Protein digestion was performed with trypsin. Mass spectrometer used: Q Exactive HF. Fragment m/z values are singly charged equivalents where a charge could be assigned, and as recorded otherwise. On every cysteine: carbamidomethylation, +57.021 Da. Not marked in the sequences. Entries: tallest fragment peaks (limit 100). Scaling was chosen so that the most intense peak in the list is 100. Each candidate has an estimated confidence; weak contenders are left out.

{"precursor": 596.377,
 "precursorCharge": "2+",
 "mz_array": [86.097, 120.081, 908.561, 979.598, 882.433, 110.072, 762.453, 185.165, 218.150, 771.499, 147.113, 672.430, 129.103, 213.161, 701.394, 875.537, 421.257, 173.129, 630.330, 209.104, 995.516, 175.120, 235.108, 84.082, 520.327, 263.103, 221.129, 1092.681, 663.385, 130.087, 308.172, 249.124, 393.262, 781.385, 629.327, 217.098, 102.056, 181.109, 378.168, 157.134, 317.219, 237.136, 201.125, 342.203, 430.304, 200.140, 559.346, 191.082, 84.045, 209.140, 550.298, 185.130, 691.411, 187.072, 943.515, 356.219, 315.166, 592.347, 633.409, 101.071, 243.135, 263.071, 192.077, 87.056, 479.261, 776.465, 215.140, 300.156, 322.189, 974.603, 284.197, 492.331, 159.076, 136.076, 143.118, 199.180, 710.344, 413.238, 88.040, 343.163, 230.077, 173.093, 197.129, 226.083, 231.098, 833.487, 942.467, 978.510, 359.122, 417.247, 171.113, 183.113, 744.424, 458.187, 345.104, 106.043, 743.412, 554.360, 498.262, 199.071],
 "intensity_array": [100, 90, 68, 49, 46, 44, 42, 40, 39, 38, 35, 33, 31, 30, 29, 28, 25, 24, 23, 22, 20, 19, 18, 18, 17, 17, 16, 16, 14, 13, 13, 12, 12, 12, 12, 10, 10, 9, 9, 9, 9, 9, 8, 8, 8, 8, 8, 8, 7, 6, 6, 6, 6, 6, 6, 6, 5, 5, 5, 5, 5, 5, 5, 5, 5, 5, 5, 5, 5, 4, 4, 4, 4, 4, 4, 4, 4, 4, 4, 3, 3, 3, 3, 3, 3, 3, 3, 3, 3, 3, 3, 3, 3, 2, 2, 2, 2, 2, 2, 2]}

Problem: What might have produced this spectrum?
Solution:
* VLAHVIELVAK 99%

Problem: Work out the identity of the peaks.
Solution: y1 = 147.113, y2 = 218.150, y3 = 317.219, y4 = 430.304, y5 = 559.346, y6 = 672.430, y7 = 771.499, y8 = 908.561, y9 = 979.598, y10 = 1092.681, b2 = 213.161, b3 = 284.197, b4 = 421.257, b5 = 520.327, b6 = 633.409, b7 = 762.453, b8 = 875.537, b9 = 974.603, y1-H2O = 129.103, y1-NH3 = 130.087, y2-H2O = 200.140, y2-NH3 = 201.125, a2 = 185.165, a4 = 393.262, a5 = 492.331, internal-VA-CO = 143.118, internal-LA-CO = 157.134, internal-VA = 171.113, internal-AH-CO = 181.109, internal-LA = 185.130, internal-AH = 209.104, internal-HV-CO = 209.140, internal-IE-CO = 215.140, internal-HV = 237.136, internal-IE = 243.135, internal-AHV = 308.172, internal-LAH = 322.189, internal-VIE = 342.203, internal-IEL = 356.219, internal-ELVA = 413.238, internal-HVIE = 479.261, immonium E-H2O = 84.045, immonium K-NH3 = 84.082, immonium L/I = 86.097, immonium E = 102.056, immonium H = 110.072

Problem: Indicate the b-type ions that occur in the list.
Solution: b2, b3, b4, b5, b6, b7, b8 and b9.

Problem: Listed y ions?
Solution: y1, y2, y3, y4, y5, y6, y7, y8, y9 and y10.

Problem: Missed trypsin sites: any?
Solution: No missed cleavages.